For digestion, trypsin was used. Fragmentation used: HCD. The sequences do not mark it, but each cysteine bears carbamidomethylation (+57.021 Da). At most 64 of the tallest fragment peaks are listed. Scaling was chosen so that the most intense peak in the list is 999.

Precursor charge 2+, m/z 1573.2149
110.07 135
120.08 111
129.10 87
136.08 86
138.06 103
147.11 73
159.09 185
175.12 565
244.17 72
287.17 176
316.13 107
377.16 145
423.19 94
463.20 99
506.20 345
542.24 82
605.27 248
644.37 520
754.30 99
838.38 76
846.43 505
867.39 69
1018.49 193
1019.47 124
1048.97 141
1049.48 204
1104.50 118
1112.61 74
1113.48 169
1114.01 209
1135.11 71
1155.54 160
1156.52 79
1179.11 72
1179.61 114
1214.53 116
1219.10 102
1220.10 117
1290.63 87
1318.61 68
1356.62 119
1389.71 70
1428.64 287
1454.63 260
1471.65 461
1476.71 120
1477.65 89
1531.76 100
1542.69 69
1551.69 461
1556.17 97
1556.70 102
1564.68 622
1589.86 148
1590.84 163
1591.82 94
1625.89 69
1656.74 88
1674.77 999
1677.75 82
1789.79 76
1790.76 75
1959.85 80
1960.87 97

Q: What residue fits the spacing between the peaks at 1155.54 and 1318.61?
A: For a gap of 163.07, the match is tyrosine (Y), with residue mass 163.06.

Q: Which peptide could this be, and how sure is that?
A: (carb)-FWEVISDEHGIDPTGTYHGDSDLQLDR
Confidence in the match: secure, 99%

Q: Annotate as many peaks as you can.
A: 110.07 H immonium, 120.08 F immonium, 136.08 Y immonium, 159.09 W immonium, 175.12 y1, 316.13 internal WE, 377.16 b2, 506.20 b3, 605.27 b4, 644.37 y5, 846.43 y7, 1018.49 y9, 1048.97 y19²⁺, 1049.48 y19²⁺ isotope, 1104.50 y20-H2O²⁺, 1155.54 y10, 1214.53 y22²⁺, 1318.61 y11, 1356.62 b11, 1428.64 b25²⁺, 1471.65 b12, 1477.65 b26-NH3²⁺, 1674.77 y15, 1789.79 y16

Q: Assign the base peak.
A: The identity of the m/z 1674.77 peak is y15: the last 15 residues (PTGTYHGDSDLQLDR), charge 1+.

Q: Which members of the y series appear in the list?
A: y1, y5, y7, y9, y10, y11, y15, y16, y19 and y22.